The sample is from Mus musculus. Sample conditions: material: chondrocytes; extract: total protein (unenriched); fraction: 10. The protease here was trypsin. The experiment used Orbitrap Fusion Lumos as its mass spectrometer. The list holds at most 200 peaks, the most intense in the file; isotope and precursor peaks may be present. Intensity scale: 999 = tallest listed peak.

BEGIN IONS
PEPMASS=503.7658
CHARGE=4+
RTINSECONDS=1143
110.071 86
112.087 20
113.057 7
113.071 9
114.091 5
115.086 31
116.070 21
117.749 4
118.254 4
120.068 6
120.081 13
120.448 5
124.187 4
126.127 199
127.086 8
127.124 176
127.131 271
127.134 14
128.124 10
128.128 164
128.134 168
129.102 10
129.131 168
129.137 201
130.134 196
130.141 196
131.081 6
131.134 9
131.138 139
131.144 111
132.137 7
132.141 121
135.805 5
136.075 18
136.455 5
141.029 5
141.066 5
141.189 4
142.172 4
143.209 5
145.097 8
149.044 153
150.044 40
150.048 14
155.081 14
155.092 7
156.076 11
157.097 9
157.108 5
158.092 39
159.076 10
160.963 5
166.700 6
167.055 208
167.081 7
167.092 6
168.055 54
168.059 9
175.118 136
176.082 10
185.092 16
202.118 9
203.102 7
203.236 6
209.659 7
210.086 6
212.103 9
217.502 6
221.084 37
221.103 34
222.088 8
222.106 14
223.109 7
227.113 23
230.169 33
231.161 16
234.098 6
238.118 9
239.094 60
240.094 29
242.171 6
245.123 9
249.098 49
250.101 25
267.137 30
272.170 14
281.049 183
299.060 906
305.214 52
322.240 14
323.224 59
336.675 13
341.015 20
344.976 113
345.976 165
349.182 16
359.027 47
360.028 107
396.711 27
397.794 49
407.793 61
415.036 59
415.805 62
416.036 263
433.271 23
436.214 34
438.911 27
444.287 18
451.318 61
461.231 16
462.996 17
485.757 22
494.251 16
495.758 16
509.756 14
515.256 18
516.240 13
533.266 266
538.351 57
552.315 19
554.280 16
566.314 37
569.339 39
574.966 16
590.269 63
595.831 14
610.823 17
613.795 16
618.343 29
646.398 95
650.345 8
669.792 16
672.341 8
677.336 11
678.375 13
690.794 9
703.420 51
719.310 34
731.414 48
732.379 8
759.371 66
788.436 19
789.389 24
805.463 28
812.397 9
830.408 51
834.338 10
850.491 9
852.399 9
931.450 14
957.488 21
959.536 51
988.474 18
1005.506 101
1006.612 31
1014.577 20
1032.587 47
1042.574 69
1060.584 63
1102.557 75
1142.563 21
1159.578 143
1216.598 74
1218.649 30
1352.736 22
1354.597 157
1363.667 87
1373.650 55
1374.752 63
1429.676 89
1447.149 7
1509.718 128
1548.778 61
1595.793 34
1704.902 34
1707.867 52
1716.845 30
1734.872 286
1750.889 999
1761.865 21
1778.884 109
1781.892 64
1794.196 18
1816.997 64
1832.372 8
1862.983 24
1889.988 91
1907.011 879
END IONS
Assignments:
175.118  y1
349.182  y3
650.345  y6
461.231  y9²⁺
1750.889  b13
157.108  y1-H2O
158.092  y1-NH3
245.123  y2-NH3
112.087  Imm-R-NH3
305.214  whole tag
126.127  tag reporter
127.124  tag reporter
127.131  tag reporter
127.134  tag reporter
128.124  tag reporter
128.128  tag reporter
128.134  tag reporter
129.131  tag reporter
129.137  tag reporter
130.134  tag reporter
130.141  tag reporter
131.134  tag reporter
131.138  tag reporter
131.144  tag reporter
132.137  tag reporter
132.141  tag reporter
Suggested sequence: (tmtpro)-EATWLWVDGSTLSSR
Confidence in the match: 0.50
Alternative assignments: other [0.50]